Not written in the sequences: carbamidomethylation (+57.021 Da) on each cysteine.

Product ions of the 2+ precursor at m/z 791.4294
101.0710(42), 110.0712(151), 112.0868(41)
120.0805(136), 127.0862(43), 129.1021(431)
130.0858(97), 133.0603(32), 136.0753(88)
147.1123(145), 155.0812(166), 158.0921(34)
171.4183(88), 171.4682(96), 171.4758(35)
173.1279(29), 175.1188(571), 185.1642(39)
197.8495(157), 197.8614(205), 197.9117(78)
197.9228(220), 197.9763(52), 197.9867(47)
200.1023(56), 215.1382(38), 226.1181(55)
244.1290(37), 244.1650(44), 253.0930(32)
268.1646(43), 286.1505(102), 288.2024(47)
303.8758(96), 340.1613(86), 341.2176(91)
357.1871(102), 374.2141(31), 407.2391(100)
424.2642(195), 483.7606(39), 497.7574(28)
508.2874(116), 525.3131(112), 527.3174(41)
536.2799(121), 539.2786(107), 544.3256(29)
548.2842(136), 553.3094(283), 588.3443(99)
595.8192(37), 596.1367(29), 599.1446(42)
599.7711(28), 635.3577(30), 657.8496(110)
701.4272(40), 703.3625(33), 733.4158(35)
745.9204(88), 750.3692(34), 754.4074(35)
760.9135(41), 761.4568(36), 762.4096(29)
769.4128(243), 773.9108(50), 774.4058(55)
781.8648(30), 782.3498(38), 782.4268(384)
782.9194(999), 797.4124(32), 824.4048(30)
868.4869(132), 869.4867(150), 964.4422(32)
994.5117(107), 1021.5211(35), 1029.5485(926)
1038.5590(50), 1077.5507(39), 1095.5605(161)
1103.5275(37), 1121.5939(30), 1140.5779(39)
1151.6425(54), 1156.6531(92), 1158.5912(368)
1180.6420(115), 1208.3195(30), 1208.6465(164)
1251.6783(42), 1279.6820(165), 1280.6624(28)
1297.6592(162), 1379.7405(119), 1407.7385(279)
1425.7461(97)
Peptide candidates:
  GPLREPCALTLAQR | near certain
Bond coverage: 10 of 13
Order not fixed by the main ion series: G1-P2, P6-A8
What each peak is:
  175.1188 y1
  374.2141 y3
  588.3443 y5
  701.4272 y6
  1029.5485 y9
  1158.5912 y10
  657.8496 y11(2+)
  155.0812 b2
  268.1646 b3
  424.2642 b4
  553.3094 b5
  994.5117 b9
  497.7574 b9(2+)
  1095.5605 b10
  548.2842 b10(2+)
  1208.6465 b11
  1279.6820 b12
  1407.7385 b13
  158.0921 y1-17
  286.1505 y2-17
  357.1871 y3-17
  1140.5779 y10-18
  1297.6592 y11-17
  754.4074 y13-17(2+)
  407.2391 b4-17
  536.2799 b5-17
  1077.5507 b10-18
  539.2786 b10-18(2+)
  595.8192 b11-18(2+)
  127.0862 a2
  525.3131 a5
  1180.6420 a11
  1251.6783 a12
  1379.7405 a13
  782.4268 prec-18(2+)
  782.9194 prec-17(2+)
  200.1023 int. AQ
  215.1382 int. LT
  101.0710 Imm-Q
  112.0868 Imm-R-17

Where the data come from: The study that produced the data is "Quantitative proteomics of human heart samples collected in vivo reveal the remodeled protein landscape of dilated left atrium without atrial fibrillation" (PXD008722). The analysed material came from Homo sapiens. The sample: material: right atrium biopsy; clinical group: mitral valve regurgitation; fraction: 9. Proteolytic enzyme: trypsin. Acquisition details: instrument Q Exactive, fragmentation HCD.